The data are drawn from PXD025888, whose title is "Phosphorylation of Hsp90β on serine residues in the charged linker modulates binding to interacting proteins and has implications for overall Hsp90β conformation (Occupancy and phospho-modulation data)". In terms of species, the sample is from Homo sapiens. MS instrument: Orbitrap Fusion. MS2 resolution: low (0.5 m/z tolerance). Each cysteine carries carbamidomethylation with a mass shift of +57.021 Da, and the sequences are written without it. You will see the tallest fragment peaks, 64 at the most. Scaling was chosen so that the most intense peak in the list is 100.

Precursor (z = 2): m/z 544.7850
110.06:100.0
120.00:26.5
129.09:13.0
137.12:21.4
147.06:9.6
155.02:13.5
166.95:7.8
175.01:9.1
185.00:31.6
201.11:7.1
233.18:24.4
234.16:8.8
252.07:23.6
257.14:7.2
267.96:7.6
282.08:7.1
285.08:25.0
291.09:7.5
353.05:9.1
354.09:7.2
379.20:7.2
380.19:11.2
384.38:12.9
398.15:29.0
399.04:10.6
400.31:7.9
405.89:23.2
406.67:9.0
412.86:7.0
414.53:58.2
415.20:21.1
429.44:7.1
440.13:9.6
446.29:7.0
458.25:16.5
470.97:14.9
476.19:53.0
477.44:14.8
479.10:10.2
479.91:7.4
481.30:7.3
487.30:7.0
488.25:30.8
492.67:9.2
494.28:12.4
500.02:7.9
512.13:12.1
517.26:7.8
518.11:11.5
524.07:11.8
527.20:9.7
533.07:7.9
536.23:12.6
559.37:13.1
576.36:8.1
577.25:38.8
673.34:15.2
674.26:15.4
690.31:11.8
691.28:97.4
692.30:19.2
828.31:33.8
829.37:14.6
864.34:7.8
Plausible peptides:
1. LFHNTPGHR(+10.01) | 0.99
Modified residues: a heavy SILAC label on R9; Monoisotopic mass: 1087.5551 Da; Residues the ladder does not order: G7-H8
Fragment matches: H immonium at 110.06, y6+ at 691.28, y7++ at 414.53, y4+ at 476.19, y5+ at 577.25, y7+ at 828.31, y1+ at 185.00, y8++ at 488.25, b3+ at 398.15, F immonium at 120.00, a2+ at 233.18, y6-NH3+ at 674.26, y7+ M+1 at 829.37, b4-H2O+ at 494.28, b4+ at 512.13, b3-H2O+ at 380.19, b3+ M+1 at 399.04, y3+ at 379.20